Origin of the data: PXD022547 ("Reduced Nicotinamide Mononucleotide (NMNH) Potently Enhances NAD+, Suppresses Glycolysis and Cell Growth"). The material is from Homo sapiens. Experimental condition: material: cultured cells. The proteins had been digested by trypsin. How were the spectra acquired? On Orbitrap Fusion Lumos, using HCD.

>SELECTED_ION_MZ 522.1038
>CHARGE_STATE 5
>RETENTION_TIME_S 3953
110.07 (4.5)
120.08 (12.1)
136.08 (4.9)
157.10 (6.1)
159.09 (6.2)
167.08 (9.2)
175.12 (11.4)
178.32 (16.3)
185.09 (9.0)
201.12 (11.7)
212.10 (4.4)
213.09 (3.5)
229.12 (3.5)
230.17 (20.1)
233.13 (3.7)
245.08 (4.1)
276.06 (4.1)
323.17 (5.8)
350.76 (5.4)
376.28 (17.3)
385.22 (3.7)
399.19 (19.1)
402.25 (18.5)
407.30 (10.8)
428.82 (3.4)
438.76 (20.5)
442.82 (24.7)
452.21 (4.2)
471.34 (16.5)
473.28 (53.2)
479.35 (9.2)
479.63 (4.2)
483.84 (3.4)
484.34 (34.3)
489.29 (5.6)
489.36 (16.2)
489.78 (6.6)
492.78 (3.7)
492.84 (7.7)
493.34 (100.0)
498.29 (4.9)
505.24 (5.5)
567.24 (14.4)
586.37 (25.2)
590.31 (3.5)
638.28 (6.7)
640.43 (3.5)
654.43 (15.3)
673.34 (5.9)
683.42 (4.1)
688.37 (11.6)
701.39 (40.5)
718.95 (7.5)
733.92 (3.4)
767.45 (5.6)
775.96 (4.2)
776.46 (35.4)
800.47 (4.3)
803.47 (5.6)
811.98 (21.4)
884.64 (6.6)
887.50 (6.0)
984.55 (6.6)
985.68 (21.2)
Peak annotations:
y1	175.12
y3	402.25
y4	473.28
y5	586.37
y6	701.39
y7	800.47
y8	887.50
y9	984.55
y9(2+)	492.78
b2(2+)	350.76
b3(2+)	407.30
b4	884.64
b4(2+)	442.82
b5	985.68
b5(2+)	493.34
b8(2+)	654.43
b9(2+)	718.95
b10(2+)	776.46
b11(2+)	811.98
y3-NH3	385.22
b5-H2O(2+)	484.34
b10-H2O(2+)	767.45
b11-NH3(2+)	803.47
internal PS-CO	157.10
internal PS-H2O	167.08
internal PS	185.09
internal DI-CO	201.12
internal DI	229.12
internal ED	245.08
internal PPQ	323.17
internal PSVD	399.19
internal PPQE	452.21
internal PPQED	567.24
internal PPQEDA	638.28
tag ion	230.17
Best candidate: [+229.1629]-K[+229.1629]ILATPPQEDAPSVDIANIR
Confidence in the match: secure
Close rivals: none close
Mods: a TMT 6/10/11-plex tag on the N-terminus and a TMT 6/10/11-plex tag on K1; Chemical formula: C110[13C]8H198N28[15N]2O35; Calculated monoisotopic mass: 2605.4845 Da; Precursor mass error: -0.7 ppm; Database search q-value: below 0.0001